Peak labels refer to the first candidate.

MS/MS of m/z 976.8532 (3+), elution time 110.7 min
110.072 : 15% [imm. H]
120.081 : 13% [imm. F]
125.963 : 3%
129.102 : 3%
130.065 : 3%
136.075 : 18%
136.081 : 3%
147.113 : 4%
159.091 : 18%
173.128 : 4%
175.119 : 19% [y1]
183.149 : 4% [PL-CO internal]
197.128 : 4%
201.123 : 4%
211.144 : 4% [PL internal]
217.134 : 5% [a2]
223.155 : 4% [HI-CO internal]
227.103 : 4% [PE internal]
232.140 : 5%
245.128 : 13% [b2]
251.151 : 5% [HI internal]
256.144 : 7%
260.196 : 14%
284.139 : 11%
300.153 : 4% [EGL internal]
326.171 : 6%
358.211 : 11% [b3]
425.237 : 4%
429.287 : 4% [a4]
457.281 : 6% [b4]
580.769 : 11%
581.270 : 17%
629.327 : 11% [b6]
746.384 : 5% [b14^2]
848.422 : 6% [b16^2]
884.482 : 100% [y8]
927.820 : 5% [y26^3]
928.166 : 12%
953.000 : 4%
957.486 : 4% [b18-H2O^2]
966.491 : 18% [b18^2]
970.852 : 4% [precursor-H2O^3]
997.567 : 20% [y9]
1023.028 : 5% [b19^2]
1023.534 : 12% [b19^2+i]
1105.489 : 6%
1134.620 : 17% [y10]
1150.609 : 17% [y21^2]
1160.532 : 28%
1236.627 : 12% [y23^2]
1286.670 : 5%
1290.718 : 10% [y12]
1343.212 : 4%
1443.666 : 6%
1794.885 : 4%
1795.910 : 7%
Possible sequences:
1) FPLVGDPTHQLTNAFGVHIPEEGLALR (prob. 0.90)
PTMs: none
Error: +2.9 ppm
Explained intensity: 62%
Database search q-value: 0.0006
Neutral mass: 2927.538 Da

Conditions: Peptides were produced with trypsin as the protease. For these measurements the instrument was Q Exactive HF.